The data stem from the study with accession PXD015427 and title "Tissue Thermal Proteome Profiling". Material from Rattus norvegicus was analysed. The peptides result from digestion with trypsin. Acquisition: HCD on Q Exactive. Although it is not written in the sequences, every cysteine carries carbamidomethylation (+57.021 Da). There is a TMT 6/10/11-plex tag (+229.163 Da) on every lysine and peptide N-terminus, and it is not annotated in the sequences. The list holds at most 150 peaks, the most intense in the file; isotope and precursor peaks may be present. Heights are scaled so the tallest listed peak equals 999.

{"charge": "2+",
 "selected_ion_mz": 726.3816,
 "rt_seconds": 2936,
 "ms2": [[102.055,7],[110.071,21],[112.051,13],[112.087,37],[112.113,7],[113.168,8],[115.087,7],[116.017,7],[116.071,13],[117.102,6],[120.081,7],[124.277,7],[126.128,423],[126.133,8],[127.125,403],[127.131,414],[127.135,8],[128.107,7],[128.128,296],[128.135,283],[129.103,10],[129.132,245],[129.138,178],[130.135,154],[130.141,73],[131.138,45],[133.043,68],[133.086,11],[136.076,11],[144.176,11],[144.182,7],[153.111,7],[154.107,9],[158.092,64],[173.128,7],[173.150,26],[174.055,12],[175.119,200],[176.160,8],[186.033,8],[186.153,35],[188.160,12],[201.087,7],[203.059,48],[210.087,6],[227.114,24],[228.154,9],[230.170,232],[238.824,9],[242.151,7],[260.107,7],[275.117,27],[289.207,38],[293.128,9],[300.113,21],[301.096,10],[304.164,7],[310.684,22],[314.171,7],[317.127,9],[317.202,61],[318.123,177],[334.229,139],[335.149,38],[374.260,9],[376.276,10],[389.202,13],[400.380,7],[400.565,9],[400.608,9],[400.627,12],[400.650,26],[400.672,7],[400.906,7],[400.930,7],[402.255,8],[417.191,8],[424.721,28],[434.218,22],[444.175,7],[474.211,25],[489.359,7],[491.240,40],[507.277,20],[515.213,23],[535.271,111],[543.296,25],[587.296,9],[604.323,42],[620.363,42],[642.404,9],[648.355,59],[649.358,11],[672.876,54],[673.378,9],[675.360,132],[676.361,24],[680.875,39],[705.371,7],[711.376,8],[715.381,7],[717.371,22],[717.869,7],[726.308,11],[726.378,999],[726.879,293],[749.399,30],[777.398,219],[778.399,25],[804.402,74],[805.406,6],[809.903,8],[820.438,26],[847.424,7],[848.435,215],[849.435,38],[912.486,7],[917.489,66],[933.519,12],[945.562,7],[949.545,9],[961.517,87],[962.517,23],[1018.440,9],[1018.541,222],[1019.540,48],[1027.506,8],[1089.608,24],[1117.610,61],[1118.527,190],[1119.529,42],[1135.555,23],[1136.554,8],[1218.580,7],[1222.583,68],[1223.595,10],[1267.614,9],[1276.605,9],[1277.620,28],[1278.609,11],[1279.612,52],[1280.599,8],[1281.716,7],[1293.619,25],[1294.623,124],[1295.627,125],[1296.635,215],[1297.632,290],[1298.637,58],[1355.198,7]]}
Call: SW[+31.9898]IEALGVCR, very likely, 90%
Modified residues: dioxidation on W2
Theoretical neutral mass: 1450.7441 Da
Precursor mass error: +3.1 ppm
Protein match: C-type mannose receptor 2 (Mrc2, Q4TU93)
Protein positions: 695-704
Stretches of unproven order: none
Interpreted peaks: {"102.055": "imm(E)", "112.087": "imm(R-NH3)", "126.128": "tag reporter", "126.133": "tag reporter", "127.125": "tag reporter", "127.131": "tag reporter", "127.135": "tag reporter", "128.128": "tag reporter", "128.135": "tag reporter", "129.132": "tag reporter", "129.138": "tag reporter", "130.135": "tag reporter", "130.141": "tag reporter", "131.138": "tag reporter", "133.043": "imm(C(cam))", "158.092": "y_1-NH3+", "175.119": "y_1+", "201.087": "internal-EA", "230.170": "intact tag", "242.151": "internal-ALG", "260.107": "internal-VC", "289.207": "a_1+", "314.171": "internal-IEA", "317.127": "internal-GVC", "317.202": "b_1+", "318.123": "y_2-NH3+", "335.149": "y_2+", "417.191": "y_3-NH3+", "434.218": "y_3+", "474.211": "y_4-NH3+", "491.240": "y_4+", "507.277": "a_2+", "535.271": "b_2+", "587.296": "y_5-NH3+", "604.323": "y_5+", "620.363": "a_3+", "648.355": "b_3+", "649.358": "b_3+ 13C", "675.360": "y_6+", "676.361": "y_6+ 13C", "717.371": "precursor-H2O++", "717.869": "precursor-H2O++ 13C", "726.378": "precursor++", "726.879": "precursor++ 13C", "749.399": "a_4+", "777.398": "b_4+", "778.399": "b_4+ 13C", "804.402": "y_7+", "805.406": "y_7+ 13C", "820.438": "a_5+", "848.435": "b_5+", "849.435": "b_5+ 13C", "917.489": "y_8+", "933.519": "a_6+", "961.517": "b_6+", "962.517": "b_6+ 13C", "1018.541": "b_7+", "1019.540": "b_7+ 13C", "1089.608": "a_8+", "1117.610": "b_8+", "1118.527": "y_9-NH3+", "1119.529": "y_9-NH3+ 13C", "1135.555": "y_9+", "1136.554": "y_9+ 13C"}